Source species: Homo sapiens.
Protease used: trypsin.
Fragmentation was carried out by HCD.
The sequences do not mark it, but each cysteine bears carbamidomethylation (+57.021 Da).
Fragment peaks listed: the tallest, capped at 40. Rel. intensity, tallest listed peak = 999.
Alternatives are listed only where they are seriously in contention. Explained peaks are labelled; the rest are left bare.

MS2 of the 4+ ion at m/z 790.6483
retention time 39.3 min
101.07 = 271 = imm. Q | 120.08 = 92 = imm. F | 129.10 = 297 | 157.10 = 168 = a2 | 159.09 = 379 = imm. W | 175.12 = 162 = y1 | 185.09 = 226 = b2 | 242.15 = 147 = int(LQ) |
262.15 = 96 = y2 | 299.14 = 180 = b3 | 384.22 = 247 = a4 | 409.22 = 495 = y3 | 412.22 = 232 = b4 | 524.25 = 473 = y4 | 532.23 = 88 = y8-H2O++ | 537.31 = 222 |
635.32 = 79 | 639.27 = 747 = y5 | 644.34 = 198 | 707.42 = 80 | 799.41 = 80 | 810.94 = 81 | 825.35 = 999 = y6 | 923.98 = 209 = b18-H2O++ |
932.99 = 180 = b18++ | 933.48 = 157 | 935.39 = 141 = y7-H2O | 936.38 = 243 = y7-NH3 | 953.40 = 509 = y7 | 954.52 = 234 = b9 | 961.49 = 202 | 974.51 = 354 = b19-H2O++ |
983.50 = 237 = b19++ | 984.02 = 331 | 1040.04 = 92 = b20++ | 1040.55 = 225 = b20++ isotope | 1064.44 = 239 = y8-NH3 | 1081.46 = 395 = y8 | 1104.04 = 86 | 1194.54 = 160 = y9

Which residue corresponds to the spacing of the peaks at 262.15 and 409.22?
Subtraction gives 147.07, which matches the residue mass of phenylalanine (F) (147.07).

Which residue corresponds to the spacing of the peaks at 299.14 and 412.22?
Subtraction gives 113.08, which matches the residue mass of leucine or isoleucine (L/I) (113.08).

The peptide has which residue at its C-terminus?
Arginine, written R.

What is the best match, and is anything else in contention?
SPNISLKVDPTRVPDGSTTLQQWDDFSR
Confidence in the match: 99%

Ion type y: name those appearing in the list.
y1, y2, y3, y4, y5, y6, y7, y8 and y9.

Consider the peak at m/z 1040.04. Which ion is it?
The peak at m/z 1040.04 is assigned to b20++, which represents the first 20 residues (SPNISLKVDPTRVPDGSTTL), charge 2+.

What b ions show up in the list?
b2, b3, b4, b9, b18, b19 and b20.

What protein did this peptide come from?
Tektin-2 (TEKT2, Q9UIF3), residues 196 to 223.